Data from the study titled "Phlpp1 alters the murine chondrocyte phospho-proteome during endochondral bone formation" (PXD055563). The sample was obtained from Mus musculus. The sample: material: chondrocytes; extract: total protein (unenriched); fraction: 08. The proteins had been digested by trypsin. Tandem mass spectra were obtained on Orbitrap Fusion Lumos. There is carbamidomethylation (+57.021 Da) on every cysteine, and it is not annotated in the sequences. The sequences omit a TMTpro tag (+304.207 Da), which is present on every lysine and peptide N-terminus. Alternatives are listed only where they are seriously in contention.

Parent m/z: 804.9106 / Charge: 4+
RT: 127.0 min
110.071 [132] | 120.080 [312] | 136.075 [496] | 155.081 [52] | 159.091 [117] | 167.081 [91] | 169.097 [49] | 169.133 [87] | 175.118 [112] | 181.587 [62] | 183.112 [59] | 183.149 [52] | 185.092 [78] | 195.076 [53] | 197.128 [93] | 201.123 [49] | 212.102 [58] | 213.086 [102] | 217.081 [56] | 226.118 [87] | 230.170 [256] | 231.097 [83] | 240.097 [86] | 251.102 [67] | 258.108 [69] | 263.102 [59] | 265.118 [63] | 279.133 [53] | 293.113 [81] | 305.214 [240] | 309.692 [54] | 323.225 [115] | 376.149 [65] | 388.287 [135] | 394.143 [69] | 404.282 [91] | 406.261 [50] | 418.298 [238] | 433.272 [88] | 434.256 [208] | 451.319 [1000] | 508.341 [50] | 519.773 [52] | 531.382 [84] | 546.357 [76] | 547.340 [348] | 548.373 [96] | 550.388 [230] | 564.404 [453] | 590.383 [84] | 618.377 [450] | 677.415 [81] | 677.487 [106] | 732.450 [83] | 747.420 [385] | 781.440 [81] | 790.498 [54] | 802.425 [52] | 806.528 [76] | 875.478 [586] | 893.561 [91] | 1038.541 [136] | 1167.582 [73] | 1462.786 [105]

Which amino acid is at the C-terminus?
K, lysine.

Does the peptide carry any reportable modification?
No, nothing to report.

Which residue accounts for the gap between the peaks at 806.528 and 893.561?
Measured gap 87.033 versus residue mass 87.032: a match to serine (S).

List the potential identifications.
ELAEQYETEMFDYEQLSELLK
Chance of being right: 0.99

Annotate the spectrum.
120.08	immonium F
136.08	immonium Y
183.11	internal-LS-H2O
201.12	internal-LS
213.09	internal-ET-H2O
217.08	internal-SE
231.10	internal-ET
240.10	internal-EQ-H2O
258.11	internal-EQ
263.10	internal-FD
265.12	internal-YE-CO
293.11	internal-YE
305.21	whole tag
394.14	internal-MFD
406.26	a1
434.26	b1
451.32	y1
547.34	b2
564.40	y2
590.38	a3
618.38	b3
677.49	y3
747.42	b4
806.53	y4
875.48	b5
893.56	y5
1038.54	b6
1167.58	b7

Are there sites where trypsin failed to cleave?
None.

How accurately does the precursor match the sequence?
The theoretical m/z is 804.9093, which gives an error of +1.6 ppm.

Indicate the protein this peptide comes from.
Dedicator of cytokinesis protein 1 (Dock1, Q8BUR4), residues 1299 to 1319.

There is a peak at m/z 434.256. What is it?
The annotation at m/z 434.256 is b1, which stands for the first residue (E), charge 1+.